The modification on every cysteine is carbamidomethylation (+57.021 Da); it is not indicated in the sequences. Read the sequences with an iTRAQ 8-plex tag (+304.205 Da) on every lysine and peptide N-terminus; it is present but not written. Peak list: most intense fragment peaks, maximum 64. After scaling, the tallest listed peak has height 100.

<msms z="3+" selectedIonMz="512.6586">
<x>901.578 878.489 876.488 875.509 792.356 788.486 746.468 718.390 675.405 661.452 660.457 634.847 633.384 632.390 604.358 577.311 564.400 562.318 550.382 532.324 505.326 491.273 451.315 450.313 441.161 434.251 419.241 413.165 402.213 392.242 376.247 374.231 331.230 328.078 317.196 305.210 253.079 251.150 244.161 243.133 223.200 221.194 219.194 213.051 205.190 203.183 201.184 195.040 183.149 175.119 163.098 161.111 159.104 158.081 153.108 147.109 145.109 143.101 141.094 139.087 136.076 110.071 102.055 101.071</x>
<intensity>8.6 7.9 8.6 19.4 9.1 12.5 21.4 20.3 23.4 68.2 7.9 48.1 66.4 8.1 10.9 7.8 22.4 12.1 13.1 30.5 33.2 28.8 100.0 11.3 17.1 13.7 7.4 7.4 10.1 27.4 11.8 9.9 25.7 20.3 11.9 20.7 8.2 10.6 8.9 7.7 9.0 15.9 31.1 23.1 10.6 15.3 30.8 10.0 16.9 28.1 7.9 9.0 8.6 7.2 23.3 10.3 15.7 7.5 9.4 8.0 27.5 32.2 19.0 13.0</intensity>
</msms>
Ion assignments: 101.071 imm. Q; 102.055 imm. E; 305.210 whole tag; 331.230 y3^2; 392.242 b1; 451.315 y1; 505.326 b2; 564.400 y2; 633.384 b3; 661.452 y3; 746.468 b4; 875.509 b5
Peptide: SIQLEPIK 0.99
Molecular formula: C56[13C]14H122N16[15N]2O19; Precursor error: -0.3 ppm; Explained intensity: 36%; Cleavages seen: 7 of 7; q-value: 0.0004; Species: Phaeodactylum tricornutum; Precursor neutral mass: 1534.954 Da; Stretches of unproven order: none

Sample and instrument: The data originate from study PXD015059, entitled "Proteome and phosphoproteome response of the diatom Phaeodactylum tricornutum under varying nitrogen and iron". This sample is of Phaeodactylum tricornutum origin. The peptides result from digestion with trypsin. These spectra were measured on LTQ Orbitrap Velos.